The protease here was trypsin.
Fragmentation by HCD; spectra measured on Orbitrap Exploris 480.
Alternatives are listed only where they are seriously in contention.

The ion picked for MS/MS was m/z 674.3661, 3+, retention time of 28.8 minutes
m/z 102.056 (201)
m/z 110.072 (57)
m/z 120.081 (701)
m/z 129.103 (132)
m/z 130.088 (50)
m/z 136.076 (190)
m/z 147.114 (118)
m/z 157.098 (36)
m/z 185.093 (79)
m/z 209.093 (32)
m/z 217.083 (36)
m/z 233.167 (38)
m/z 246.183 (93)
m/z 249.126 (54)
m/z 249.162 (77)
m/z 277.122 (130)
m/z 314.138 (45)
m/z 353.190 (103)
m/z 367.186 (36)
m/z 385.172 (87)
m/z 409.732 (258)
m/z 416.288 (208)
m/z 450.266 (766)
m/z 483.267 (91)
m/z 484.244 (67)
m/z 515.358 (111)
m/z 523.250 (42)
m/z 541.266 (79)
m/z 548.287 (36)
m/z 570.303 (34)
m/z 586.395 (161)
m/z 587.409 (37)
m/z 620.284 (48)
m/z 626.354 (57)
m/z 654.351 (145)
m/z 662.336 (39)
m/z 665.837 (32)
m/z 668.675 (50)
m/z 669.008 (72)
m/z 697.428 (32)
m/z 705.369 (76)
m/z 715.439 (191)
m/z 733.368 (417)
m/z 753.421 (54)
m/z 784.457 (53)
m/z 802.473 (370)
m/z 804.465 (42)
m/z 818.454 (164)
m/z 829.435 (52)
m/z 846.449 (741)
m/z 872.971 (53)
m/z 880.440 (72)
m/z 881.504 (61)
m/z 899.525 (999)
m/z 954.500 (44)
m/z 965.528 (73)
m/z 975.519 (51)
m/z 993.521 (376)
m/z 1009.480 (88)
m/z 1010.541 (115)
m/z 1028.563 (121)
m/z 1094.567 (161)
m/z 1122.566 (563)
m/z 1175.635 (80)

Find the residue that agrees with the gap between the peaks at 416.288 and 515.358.
Delta = 99.070; match: valine (V) (residue mass 99.068).

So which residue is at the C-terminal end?
That is lysine (K).

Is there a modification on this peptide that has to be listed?
No, none.

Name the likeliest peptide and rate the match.
LYDRNALFEPSEAVGIVK 99%

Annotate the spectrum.
E immonium 102.056; F immonium 120.081; y1-H2O+ 129.103; y1-NH3+ 130.088; Y immonium 136.076; y1+ 147.114; internal VG 157.098; internal PS 185.093; internal SE 217.083; y2+ 246.183; internal FE-CO 249.126; a2+ 249.162; internal FE 277.122; internal EPS 314.138; b6++ 367.186; internal PSEA 385.172; y4+ 416.288; y9++ 450.266; internal PSEAV 484.244; y5+ 515.358; internal PSEAVG 541.266; b4+ 548.287; y6+ 586.395; b5+ 662.336; y7-H2O+ 697.428; a6+ 705.369; y7+ 715.439; b6+ 733.368; y8-H2O+ 784.457; y8+ 802.473; a7+ 818.454; b7+ 846.449; y16++ 872.971; y9+ 899.525; y17++ 954.500; a8+ 965.528; b8-H2O+ 975.519; b8+ 993.521; y10+ 1028.563; a9+ 1094.567; b9+ 1122.566; y11+ 1175.635

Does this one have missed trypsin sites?
1 altogether: after R4.

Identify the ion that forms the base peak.
Peak m/z 899.525 -> y9+: the last 9 residues (PSEAVGIVK), charge 1+.

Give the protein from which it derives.
Large ribosomal subunit protein uL1 (rplA, A0A8S0X3I8), residues 14 to 31.